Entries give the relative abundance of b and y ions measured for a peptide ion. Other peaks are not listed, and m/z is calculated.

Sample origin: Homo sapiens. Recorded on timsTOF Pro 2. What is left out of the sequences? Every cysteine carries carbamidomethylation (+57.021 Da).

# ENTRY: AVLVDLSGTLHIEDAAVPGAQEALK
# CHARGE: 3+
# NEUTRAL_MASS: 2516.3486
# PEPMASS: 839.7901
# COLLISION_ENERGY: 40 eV
M/Z        int        annotation
284.197    332        b(3)
383.265    105        b(4)
407.227    336        y(8)^2
456.761    243        y(9)^2
460.277    97         y(4)
498.292    155        b(5)
553.814    222        b(11)^2
585.312    201        y(12)^2
588.335    235        y(5)
611.376    105        b(6)
698.408    172        b(7)
716.394    147        y(7)
732.391    143        b(14)^2
767.909    290        b(15)^2
774.904    189        y(15)^2
813.446    999        y(8)
831.446    101        y(16)^2
856.477    97         b(9)
910.481    105        y(18)^2
912.515    50         y(9)
953.997    143        y(19)^2
983.552    185        y(10)
1010.539   155        y(20)^2
1054.589   92         y(11)
1068.053   97         y(21)^2
1117.587   214        y(22)^2
1223.663   189        y(24)^2
1298.659   42         y(13)
1548.802   88         y(15)

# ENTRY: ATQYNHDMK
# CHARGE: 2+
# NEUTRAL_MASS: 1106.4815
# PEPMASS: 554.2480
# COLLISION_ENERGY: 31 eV
M/Z        int        annotation
278.153    588        y(2)
530.239    470        y(4)
578.257    744        b(5)
807.345    196        y(6)
830.343    999        b(7)

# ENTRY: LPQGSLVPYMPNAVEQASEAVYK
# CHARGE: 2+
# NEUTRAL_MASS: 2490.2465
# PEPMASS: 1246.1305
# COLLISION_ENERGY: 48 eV
M/Z        int        annotation
396.224    602        b(4)
480.282    684        y(4)
483.256    575        b(5)
596.340    616        b(6)
609.324    534        y(5)
695.409    999        b(7)
767.393    438        y(7)